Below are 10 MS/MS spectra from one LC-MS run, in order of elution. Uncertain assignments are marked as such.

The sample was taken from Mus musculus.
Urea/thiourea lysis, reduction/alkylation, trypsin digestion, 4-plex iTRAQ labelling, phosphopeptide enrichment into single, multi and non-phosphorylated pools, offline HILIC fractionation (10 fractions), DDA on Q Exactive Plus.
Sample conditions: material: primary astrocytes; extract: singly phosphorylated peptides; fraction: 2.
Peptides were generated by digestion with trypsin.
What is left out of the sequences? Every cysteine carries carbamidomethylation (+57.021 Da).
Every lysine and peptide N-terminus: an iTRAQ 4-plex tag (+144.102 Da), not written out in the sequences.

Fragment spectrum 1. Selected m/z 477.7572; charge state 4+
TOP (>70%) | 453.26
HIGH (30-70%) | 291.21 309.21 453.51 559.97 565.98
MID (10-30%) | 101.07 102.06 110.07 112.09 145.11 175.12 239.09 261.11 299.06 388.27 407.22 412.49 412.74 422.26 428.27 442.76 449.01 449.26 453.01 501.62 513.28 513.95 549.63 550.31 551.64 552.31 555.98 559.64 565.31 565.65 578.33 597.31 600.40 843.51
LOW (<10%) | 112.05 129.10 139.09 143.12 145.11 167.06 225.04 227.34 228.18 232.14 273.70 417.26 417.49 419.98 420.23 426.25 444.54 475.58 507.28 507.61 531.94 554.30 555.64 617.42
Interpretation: SRERPS(+79.97)QPEGLRK
Assignment confidence: 0.50
Runners-up: S(+79.97)RERPSQPEGLRK, probability 0.40
Observed mass: 1907.000 Da
Matched peaks, assuming the first: 101.07 Q immonium, 102.06 E immonium, 112.09 R-NH3 immonium, 145.11 intact tag, 232.14 b1, 291.21 y1, 309.21 y4^2, 420.23 b6-H3PO4^2, 422.26 y6^2, 453.26 p-H3PO4^4, 453.51 p-H3PO4^4 M+1, 597.31 b9-H3PO4^2, 600.40 y4-NH3, 617.42 y4, 843.51 y6

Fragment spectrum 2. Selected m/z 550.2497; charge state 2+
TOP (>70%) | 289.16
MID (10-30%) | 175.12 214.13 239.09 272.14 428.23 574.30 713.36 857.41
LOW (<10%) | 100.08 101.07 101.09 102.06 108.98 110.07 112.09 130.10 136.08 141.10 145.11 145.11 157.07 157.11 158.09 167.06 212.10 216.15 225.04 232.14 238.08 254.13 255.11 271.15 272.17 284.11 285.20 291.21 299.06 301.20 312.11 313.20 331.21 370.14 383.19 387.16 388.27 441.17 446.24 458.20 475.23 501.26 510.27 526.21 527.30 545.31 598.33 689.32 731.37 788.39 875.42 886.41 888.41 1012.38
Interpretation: S(+79.97)VDVADNR
Assignment confidence: 0.99
Modifications: phosphorylation on S1
Molecular formula: C38[13C]3H71N13[15N]O19P
Share of listed intensity explained: 64%
Observed mass: 1098.485 Da
Matched peaks: 112.09 R-NH3 immonium, 145.11 intact tag, 157.11 y1-H2O, 158.09 y1-NH3, 175.12 y1, 271.15 y2-H2O, 272.14 y2-NH3, 284.11 a1, 289.16 y2, 312.11 b1, 313.20 b2-H3PO4, 387.16 y3-NH3, 428.23 b3-H3PO4, 458.20 y4-NH3, 475.23 y4, 501.26 p-H3PO4^2, 526.21 b3, 527.30 b4-H3PO4, 574.30 y5, 598.33 b5-H3PO4, 689.32 y6, 713.36 b6-H3PO4, 788.39 y7

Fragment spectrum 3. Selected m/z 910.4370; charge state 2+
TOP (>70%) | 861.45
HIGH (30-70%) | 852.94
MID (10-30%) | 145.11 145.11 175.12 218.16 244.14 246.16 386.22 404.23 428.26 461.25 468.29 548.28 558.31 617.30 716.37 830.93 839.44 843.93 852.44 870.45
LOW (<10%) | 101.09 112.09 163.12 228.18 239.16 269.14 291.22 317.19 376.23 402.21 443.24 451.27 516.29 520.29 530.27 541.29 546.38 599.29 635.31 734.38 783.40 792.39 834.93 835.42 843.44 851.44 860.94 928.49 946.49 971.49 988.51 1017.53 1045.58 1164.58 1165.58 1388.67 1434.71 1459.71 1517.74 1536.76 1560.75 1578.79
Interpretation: TASGSSVTSLEGTRS(+79.97)R
Assignment confidence: 0.80
Runners-up: TASGSSVTSLEGT(+79.97)RSR, probability 0.15
Observed mass: 1818.859 Da
Matched peaks, assuming the first: 112.09 R-NH3 immonium, 145.11 intact tag, 175.12 y1, 218.16 a1, 244.14 y2-H3PO4, 246.16 b1, 317.19 b2, 376.23 a3, 386.22 b3-H2O, 404.23 b3, 443.24 b4-H2O, 461.25 b4, 520.29 a5, 530.27 b5-H2O, 548.28 b5, 558.31 y5-H3PO4, 617.30 b6-H2O, 635.31 b6, 716.37 b7-H2O, 734.38 b7, 835.42 b8, 861.45 p-H3PO4^2, 988.51 y9-H3PO4, 1017.53 b10-H2O, 1164.58 b11, 1165.58 b11 M+1

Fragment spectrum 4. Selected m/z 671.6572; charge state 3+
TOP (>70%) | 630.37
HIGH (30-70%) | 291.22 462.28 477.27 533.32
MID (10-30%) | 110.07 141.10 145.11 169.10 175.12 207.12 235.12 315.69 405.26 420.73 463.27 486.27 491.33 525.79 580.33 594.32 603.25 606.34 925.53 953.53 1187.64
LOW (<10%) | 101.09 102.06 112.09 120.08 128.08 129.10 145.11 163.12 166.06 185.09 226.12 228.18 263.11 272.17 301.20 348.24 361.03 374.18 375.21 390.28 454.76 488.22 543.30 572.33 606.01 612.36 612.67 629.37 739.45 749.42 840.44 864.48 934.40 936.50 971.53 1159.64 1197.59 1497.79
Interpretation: SLSRS(+79.97)NS(+79.97)LPHPAGGGK
Assignment confidence: 0.20
Runners-up: S(+79.97)LSRSNS(+79.97)LPHPAGGGK, probability 0.15; SLS(+79.97)RSNS(+79.97)LPHPAGGGK, probability 0.15; S(+79.97)LSRS(+79.97)NSLPHPAGGGK, probability 0.15
Observed mass: 2011.950 Da
Matched peaks, assuming the first: 110.07 H immonium, 112.09 R-NH3 immonium, 145.11 intact tag, 226.12 int. PAG, 291.22 y1, 315.69 y6^2, 348.24 y2, 405.26 y3, 462.28 y4, 533.32 y5, 630.37 y6, 864.48 y8

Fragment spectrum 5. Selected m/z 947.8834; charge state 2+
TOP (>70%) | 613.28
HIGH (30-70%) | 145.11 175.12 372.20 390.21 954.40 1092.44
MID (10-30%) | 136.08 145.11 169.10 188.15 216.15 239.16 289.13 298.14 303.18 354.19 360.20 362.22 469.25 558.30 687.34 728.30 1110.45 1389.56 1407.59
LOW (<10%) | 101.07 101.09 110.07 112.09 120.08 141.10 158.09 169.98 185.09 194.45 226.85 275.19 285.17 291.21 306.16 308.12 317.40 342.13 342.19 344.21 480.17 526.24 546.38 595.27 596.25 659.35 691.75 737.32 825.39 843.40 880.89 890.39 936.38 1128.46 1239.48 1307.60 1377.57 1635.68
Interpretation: ASSPAESS(+79.97)PEDSGYMR
Assignment confidence: 0.90
Runners-up: ASSPAES(+79.97)SPEDSGYMR, probability 0.10
Modifications: phosphorylation on S8
Molecular formula: C71[13C]3H116N20[15N]O33PS
Share of listed intensity explained: 76%
Observed mass: 1893.752 Da
Matched peaks, assuming the first: 112.09 R-NH3 immonium, 136.08 Y immonium, 141.10 int. PA-CO, 145.11 intact tag, 158.09 y1-NH3, 169.10 int. PA, 175.12 y1, 185.09 int. SP, 188.15 a1, 216.15 b1, 275.19 a2, 285.17 b2-H2O, 289.13 y2-NH3, 298.14 int. PAE, 303.18 b2, 306.16 y2, 308.12 int. SGY, 342.13 int. PED, 362.22 a3, 372.20 b3-H2O, 390.21 b3, 469.25 b4-H2O, 526.24 y4, 558.30 b5, 595.27 y5-H2O, 596.25 y5-NH3, 613.28 y5, 659.35 a6, 687.34 b6, 728.30 y6, 843.40 b8-H3PO4, 936.38 y8-H2O, 954.40 y8, 1110.45 y10-H3PO4, 1239.48 y11-H3PO4, 1407.59 y13-H3PO4

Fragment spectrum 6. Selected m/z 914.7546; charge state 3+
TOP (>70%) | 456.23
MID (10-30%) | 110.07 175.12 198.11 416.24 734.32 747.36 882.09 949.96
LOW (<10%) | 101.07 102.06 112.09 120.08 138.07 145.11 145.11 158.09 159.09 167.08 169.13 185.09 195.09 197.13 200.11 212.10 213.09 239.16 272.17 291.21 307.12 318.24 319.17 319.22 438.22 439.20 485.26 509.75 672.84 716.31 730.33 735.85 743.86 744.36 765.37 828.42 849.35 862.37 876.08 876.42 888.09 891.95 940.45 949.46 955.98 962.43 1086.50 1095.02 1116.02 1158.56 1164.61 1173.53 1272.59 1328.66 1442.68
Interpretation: RDS(+79.97)FDDRGPSLNPVLDYDHGSR
Assignment confidence: 0.99
Modifications: phosphorylation on S3
Molecular formula: C110[13C]3H173N35[15N]O42P
Share of listed intensity explained: 79%
Observed mass: 2741.242 Da
Matched peaks: 110.07 H immonium, 112.09 R-NH3 immonium, 120.08 F immonium, 145.11 intact tag, 158.09 y1-NH3, 167.08 int. PS-H2O, 169.13 int. PV-CO, 175.12 y1, 185.09 int. PS, 195.09 int. HG, 197.13 int. PV, 200.11 b2-NH3^2, 212.10 int. NP, 319.17 y3, 416.24 b2, 438.22 y4-H2O, 439.20 y4-NH3, 456.23 y4, 485.26 b3-H3PO4, 509.75 b7-H3PO4^2, 716.31 y6-H2O, 734.32 y6, 743.86 b12-H3PO4^2, 744.36 b12-H3PO4^2 M+1, 747.36 b5-H3PO4, 849.35 y7, 862.37 b6-H3PO4, 882.09 p-H3PO4^3, 891.95 y16^2, 940.45 y17-H2O^2, 949.46 y17^2, 949.96 y17^2 M+1, 955.98 b16-H3PO4^2, 962.43 y8, 1086.50 b17^2, 1095.02 b18-H3PO4^2, 1158.56 y10, 1272.59 y11

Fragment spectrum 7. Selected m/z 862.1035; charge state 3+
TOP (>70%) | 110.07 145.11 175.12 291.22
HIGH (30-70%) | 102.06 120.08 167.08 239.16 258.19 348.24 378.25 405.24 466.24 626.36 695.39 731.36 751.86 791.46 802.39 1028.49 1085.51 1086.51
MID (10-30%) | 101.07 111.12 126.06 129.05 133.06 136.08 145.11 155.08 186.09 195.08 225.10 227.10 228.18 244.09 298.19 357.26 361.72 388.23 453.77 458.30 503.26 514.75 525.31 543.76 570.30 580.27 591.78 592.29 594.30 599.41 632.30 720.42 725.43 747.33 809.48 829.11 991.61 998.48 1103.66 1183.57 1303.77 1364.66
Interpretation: KLSIGQY(+79.97)DNDAASQVTFSK
Assignment confidence: 0.85
Modifications: phosphorylation on Y7
Molecular formula: C102[13C]9H179N27[15N]3O38P
Share of listed intensity explained: 24%
Observed mass: 2583.289 Da
Matched peaks: 101.07 Q immonium, 120.08 F immonium, 136.08 Y immonium, 145.11 intact tag, 291.22 y1, 378.25 y2, 458.30 b6^2, 525.31 y3, 599.41 b3-H2O, 626.36 y4, 725.43 y5, 751.86 b10^2

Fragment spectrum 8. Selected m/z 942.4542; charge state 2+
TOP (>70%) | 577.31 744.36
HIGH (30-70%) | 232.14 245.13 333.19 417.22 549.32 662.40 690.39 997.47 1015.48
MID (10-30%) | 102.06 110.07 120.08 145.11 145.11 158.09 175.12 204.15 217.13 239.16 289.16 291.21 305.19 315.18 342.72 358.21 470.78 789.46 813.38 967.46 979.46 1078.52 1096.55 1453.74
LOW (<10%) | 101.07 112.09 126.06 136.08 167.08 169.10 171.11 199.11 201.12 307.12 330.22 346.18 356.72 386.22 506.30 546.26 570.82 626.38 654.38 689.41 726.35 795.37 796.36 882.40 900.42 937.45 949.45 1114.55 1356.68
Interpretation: STPFIVPSS(+79.97)PTEQGGR
Assignment confidence: 0.95
Modifications: phosphorylation on S9
Molecular formula: C76[13C]3H127N21[15N]O29P
Share of listed intensity explained: 73%
Observed mass: 1882.894 Da
Matched peaks: 101.07 Q immonium, 102.06 E immonium, 112.09 R-NH3 immonium, 120.08 F immonium, 145.11 intact tag, 158.09 y1-NH3, 171.11 int. TP-CO, 175.12 y1, 199.11 int. TP, 204.15 a1, 217.13 int. PF-CO, 232.14 b1, 245.13 int. PF, 289.16 y3, 305.19 a2, 315.18 b2-H2O, 333.19 b2, 346.18 int. TPF, 358.21 int. PFI, 417.22 y4, 546.26 y5, 549.32 a4, 577.31 b4, 662.40 a5, 690.39 b5, 726.35 y7-H2O, 744.36 y7, 789.46 b6, 813.38 y8-H3PO4, 900.42 y9-H3PO4, 997.47 y10-H3PO4, 1096.55 y11-H3PO4, 1453.74 y14-H3PO4

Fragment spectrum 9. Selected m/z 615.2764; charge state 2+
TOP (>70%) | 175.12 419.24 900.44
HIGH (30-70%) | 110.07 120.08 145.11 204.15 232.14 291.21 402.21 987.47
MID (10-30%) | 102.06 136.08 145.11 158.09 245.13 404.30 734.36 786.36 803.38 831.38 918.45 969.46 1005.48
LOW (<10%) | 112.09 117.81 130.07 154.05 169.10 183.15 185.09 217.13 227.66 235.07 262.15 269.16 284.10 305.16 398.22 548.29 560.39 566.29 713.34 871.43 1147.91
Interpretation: SPS(+79.97)WEPFR
Assignment confidence: 0.98
Modifications: phosphorylation on S3
Molecular formula: C51[13C]3H77N13[15N]O17P
Share of listed intensity explained: 67%
Observed mass: 1228.538 Da
Matched peaks: 102.06 E immonium, 112.09 R-NH3 immonium, 120.08 F immonium, 145.11 intact tag, 158.09 y1-NH3, 175.12 y1, 204.15 a1, 217.13 int. PF-CO, 232.14 b1, 245.13 int. PF, 305.16 y2-NH3, 398.22 b3-H3PO4, 402.21 y3-NH3, 419.24 y3, 548.29 y4, 566.29 p-H3PO4^2, 713.34 b5-H3PO4, 734.36 y5, 803.38 y6-H3PO4, 900.44 y7-H3PO4

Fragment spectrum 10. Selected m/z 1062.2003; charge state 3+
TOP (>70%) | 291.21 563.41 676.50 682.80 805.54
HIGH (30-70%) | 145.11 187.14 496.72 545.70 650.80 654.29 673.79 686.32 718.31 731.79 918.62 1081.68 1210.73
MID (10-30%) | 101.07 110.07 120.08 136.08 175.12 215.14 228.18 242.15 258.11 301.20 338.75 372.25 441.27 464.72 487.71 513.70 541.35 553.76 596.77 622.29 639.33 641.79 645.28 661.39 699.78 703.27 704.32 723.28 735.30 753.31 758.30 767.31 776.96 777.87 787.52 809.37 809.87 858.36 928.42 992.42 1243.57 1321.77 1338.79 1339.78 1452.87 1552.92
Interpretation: ARS(+79.97)M(+15.99)DSSDLSDGAVTLQEYLELKK
Assignment confidence: 0.50
Runners-up: ARSM(+15.99)DS(+79.97)SDLSDGAVTLQEYLELKK, probability 0.25; ARSM(+15.99)DSS(+79.97)DLSDGAVTLQEYLELKK, probability 0.25
Observed mass: 3183.579 Da
Matched peaks, assuming the first: 101.07 Q immonium, 136.08 Y immonium, 145.11 intact tag, 187.14 int. TL-CO, 215.14 int. TL, 242.15 int. LQ, 258.11 int. QE, 291.21 y1, 338.75 y3^2, 372.25 b2, 441.27 b3-H3PO4, 496.72 b8-H3PO4^2, 541.35 y6^2, 545.70 b8^2, 563.41 y2, 596.77 b10-H3PO4^2, 622.29 b4-CH4SO, 654.29 b11-H3PO4^2, 661.39 y8-NH3^2, 676.50 y3, 682.80 b12-H3PO4^2, 703.27 b11^2, 718.31 b13-H3PO4^2, 731.79 b12^2, 758.30 b13-H2O^2, 767.31 b13^2, 776.96 y10^2, 787.52 y4-H2O, 805.54 y4, 858.36 b15-H2O^2, 918.62 y5, 992.42 b8-H3PO4, 1081.68 y6, 1210.73 y7, 1321.77 y8-NH3, 1338.79 y8, 1552.92 y10